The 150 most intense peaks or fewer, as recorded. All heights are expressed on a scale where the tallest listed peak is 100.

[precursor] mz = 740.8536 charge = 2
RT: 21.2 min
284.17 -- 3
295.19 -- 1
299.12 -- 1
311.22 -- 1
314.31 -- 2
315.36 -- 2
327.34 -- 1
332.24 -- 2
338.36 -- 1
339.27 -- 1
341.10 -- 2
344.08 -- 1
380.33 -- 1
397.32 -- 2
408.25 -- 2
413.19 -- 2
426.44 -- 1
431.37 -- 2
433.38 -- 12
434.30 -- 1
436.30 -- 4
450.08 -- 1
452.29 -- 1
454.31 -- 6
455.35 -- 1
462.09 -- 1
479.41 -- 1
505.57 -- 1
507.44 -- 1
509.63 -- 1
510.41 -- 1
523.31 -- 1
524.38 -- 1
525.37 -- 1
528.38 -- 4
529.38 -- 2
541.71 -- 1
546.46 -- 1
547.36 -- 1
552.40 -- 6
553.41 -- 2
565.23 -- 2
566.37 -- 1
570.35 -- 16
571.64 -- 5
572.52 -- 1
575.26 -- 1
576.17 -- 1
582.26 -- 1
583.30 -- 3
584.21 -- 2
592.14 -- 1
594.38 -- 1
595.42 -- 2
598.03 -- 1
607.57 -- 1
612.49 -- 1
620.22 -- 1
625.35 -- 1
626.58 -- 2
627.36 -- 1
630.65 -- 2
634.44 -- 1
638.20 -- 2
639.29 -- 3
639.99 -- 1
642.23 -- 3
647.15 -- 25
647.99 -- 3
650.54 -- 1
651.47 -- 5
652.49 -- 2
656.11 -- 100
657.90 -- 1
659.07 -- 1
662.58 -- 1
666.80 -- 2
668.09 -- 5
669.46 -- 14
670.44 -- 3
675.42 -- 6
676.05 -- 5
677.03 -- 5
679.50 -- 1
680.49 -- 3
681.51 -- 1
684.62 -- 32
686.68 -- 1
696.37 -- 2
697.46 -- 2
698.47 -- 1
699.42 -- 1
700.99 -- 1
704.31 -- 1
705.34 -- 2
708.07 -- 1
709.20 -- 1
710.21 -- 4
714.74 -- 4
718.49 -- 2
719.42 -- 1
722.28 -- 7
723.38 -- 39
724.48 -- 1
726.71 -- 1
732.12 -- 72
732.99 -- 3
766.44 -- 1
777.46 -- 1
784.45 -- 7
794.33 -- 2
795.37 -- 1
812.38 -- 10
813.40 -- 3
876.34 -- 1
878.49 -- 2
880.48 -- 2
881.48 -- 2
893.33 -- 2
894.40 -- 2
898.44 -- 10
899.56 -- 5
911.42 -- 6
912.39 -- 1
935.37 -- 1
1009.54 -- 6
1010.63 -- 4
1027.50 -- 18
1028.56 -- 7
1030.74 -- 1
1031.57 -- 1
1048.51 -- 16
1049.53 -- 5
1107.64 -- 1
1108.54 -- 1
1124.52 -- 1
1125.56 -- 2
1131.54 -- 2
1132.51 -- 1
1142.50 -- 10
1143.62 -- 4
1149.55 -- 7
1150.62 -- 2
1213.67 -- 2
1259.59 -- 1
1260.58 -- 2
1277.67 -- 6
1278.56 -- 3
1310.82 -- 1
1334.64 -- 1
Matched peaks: y3 332.24, y4 433.38, y4 iso1 434.30, b5-H2O 436.30, b5 454.31, b5 iso1 455.35, y5-H2O 552.40, y5-H2O iso1 553.41, b6-H2O 565.23, y5 570.35, b6 583.30, y6-H2O 651.47, y6-H2O iso1 652.49, y12++ 656.11, y6 669.46, y6 iso1 670.44, y13++ 684.62, p-H2O++ 732.12, y7 784.45, b8 812.38, b8 iso1 813.40, y8 898.44, y8 iso1 899.56, b9 911.42, b9 iso1 912.39, y9-H2O 1009.54, y9-H2O iso1 1010.63, y9 1027.50, y9 iso1 1028.56, b10 1048.51, b10 iso1 1049.53, y10 1142.50, y10 iso1 1143.62, b11 1149.55, b11 iso1 1150.62, y11 1213.67, b12 1277.67, b12 iso1 1278.56
Leading candidate: IGPADENDVHTQGK
Probability: 99%
Could also be: none close
Monoisotopic mass: 1479.6954 Da
Bonds covered: 12 of 13
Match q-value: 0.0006
Measured neutral mass: 1479.693 Da
Residues whose order the peaks leave open: G13-K14

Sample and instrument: The sample comes from Magallana gigas. Experimental condition: material: gill mitochondria. Proteins were cut into peptides with trypsin. The technique used to fragment the peptides was CID. Low-resolution MS/MS; allow 0.5 m/z on fragment masses.